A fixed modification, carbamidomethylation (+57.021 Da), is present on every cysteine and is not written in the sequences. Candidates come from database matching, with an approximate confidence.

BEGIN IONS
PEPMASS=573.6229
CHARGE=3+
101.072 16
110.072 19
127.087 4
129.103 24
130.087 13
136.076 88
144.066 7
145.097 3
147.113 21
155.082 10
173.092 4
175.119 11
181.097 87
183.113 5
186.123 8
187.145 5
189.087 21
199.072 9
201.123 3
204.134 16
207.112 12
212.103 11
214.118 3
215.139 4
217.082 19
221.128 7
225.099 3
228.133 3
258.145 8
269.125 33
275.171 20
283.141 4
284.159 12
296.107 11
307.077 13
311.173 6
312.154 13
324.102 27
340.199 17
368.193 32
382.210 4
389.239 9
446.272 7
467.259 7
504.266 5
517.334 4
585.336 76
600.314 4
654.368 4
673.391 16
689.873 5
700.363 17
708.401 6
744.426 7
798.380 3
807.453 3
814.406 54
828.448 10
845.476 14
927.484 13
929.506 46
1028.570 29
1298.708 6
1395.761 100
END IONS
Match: YCPGNVVTSSHKIEK [very high, 99%]
Precursor mass error: +0.6 ppm
Matched intensity: 44%
Backbone bonds with an ion: 7 of 14
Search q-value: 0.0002
Protein match: Flagellum targeting protein kharon1 (Tb10.6k15.1500, Q38A80)
Location: 361-375
Organism: Trypanosoma brucei
Order taken from the database: Y1-C2, G4-V6, T8-H11, I13-E14
Ions assigned: 110.072: imm H; 129.103: y1-H2O; 130.087: y1-NH3; 136.076: imm Y; 147.113: y1; 258.145: y2-H2O; 269.125: internal PGN; 296.107: a2; 324.102: b2; 368.193: internal PGNV; 389.239: y3; 467.259: internal PGNVV; 517.334: y4; 689.873: y13-NH3++; 929.506: y8; 1028.570: y9; 1298.708: y12; 1395.761: y13

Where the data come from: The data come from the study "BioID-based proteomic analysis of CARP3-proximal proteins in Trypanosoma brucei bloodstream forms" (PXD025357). The sample comes from Trypanosoma brucei. Experimental condition: material: cells; time: bloodstream form. Protease for the digest: trypsin. MS used: Q Exactive. Where isotope peaks gave a fragment's charge, it was converted to its singly charged m/z.